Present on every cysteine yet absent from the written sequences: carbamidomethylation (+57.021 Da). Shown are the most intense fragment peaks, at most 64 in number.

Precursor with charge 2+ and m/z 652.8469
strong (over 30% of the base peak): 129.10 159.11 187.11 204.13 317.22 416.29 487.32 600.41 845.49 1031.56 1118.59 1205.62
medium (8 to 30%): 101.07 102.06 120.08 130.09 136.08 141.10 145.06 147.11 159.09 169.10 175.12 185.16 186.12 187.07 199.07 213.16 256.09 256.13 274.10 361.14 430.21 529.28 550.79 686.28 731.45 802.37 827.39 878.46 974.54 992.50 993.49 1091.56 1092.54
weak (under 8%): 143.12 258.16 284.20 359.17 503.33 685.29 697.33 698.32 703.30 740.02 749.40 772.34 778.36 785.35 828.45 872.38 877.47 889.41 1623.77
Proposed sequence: VSSGENMLAVIGK, 99%
PTMs: none | Elemental formula: C55H97N15O19S | Theoretical neutral mass: 1303.6806 Da | Bonds covered: 12 of 12 | Protein match: Tetratricopeptide repeat protein 1 (SMACR_08103, A0A8S8ZQF8) | Measured neutral mass: 1303.679 Da
Labelled peaks: [(102.06, "imm E"), (129.10, "y1-H2O"), (130.09, "y1-NH3"), (145.06, "internal SG"), (147.11, "y1"), (159.11, "a2"), (169.10, "b2-H2O"), (185.16, "internal VI-CO"), (186.12, "y2-H2O"), (187.07, "internal GE"), (187.11, "b2"), (204.13, "y2"), (213.16, "internal VI"), (256.09, "internal SGE-H2O"), (256.13, "b3-H2O"), (274.10, "internal SGE"), (284.20, "internal LAV"), (317.22, "y3"), (359.17, "internal NML"), (361.14, "internal SSGE"), (416.29, "y4"), (430.21, "internal NMLA"), (487.32, "y5"), (550.79, "y11-H2O++"), (600.41, "y6"), (731.45, "y7"), (845.49, "y8"), (872.38, "b9-NH3"), (889.41, "b9"), (974.54, "y9"), (1031.56, "y10"), (1118.59, "y11"), (1205.62, "y12")]

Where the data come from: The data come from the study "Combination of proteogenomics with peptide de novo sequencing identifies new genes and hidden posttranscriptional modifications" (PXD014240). Sample: Sordaria macrospora. Cleaved with trypsin.